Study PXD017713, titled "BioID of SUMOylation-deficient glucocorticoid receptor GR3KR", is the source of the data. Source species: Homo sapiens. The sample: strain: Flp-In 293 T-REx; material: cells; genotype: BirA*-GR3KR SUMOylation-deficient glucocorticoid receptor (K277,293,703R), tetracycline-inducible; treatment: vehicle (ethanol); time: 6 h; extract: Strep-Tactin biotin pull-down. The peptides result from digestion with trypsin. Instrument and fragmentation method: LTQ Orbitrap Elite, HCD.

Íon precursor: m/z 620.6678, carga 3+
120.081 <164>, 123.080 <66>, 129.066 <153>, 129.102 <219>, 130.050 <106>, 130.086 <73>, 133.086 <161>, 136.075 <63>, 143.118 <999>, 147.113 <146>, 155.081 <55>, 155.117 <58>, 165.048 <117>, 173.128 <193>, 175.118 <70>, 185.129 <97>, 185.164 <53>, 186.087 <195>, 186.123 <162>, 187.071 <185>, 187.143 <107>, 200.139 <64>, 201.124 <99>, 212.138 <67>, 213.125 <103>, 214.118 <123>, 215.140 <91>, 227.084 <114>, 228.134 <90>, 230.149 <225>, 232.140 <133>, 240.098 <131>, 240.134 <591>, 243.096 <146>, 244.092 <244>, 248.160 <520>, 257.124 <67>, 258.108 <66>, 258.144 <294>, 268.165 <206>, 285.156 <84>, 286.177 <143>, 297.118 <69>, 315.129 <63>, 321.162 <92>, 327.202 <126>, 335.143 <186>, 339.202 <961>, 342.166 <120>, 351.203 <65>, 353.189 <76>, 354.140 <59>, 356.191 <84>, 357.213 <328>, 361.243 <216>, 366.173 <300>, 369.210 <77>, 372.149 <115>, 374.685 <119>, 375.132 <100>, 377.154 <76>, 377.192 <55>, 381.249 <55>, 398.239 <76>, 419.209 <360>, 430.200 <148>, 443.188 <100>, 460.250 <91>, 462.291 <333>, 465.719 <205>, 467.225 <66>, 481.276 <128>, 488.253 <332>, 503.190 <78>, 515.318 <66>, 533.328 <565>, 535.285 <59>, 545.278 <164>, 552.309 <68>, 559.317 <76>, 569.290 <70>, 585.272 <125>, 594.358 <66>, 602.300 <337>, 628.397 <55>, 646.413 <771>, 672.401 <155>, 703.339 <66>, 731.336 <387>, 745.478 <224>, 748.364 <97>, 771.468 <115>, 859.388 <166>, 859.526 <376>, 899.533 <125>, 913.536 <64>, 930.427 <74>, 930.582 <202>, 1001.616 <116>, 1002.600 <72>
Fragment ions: 129.102 [y1-H2O]; 130.086 [y1-NH3]; 143.118 [a1]; 147.113 [y1]; 185.129 [int. LA]; 186.087 [int. AN]; 186.123 [int. NV-CO]; 187.071 [int. GE]; 187.143 [int. TI-CO]; 214.118 [int. NV]; 215.140 [int. TI]; 230.149 [a2]; 240.098 [int. EQ-H2O]; 240.134 [b2-H2O]; 244.092 [int. GGE]; 248.160 [y2]; 257.124 [int. AAN]; 258.108 [int. EQ]; 258.144 [b2]; 268.165 [int. LAT-H2O]; 285.156 [int. ANV]; 286.177 [int. LAT]; 297.118 [int. GEQ-H2O]; 315.129 [int. GEQ]; 327.202 [int. NVL]; 339.202 [b3-H2O]; 356.191 [int. AANV]; 357.213 [b3]; 361.243 [y3]; 372.149 [int. GGEQ]; 375.132 [int. MGGE]; 398.239 [int. ANVL]; 462.291 [y4]; 488.253 [b4]; 515.318 [y5-H2O]; 533.328 [y5]; 545.278 [b5]; 602.300 [b6]; 628.397 [y6-H2O]; 646.413 [y6]; 703.339 [a7]; 731.336 [b7]; 745.478 [y7]; 859.388 [b8]; 859.526 [y8]; 913.536 [y9-NH3]; 930.427 [b9]
Possible identities:
  (cam)-ISVMGGEQAANVLATITK (75%)